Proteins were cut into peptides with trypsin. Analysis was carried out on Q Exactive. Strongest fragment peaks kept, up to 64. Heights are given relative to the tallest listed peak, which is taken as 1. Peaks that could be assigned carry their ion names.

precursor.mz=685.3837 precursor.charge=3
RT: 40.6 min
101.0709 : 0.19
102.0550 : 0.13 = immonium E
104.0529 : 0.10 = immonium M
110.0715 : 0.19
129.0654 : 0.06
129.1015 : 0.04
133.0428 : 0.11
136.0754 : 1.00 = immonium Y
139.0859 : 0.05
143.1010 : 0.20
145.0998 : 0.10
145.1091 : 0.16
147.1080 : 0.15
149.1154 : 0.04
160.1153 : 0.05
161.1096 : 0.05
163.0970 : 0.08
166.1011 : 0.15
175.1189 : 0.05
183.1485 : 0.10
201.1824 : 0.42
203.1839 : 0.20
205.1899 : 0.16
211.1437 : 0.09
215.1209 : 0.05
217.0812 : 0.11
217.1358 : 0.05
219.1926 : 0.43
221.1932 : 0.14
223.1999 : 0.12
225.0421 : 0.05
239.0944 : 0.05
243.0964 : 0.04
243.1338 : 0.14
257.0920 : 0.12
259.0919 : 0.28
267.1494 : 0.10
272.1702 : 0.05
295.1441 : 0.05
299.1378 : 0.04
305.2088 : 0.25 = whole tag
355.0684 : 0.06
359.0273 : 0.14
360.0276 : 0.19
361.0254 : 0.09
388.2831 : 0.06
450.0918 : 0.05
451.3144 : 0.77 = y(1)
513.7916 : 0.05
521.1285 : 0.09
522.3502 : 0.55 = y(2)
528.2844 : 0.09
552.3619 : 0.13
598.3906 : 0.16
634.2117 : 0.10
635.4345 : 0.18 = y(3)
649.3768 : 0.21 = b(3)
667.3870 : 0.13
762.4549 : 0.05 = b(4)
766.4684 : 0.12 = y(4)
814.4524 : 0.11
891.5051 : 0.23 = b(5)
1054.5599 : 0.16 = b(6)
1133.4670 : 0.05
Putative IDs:
1. K(itraq8)SEIEYYAMLAK(itraq8): highly likely, 95%
Calculated mass: 2053.1379 Da | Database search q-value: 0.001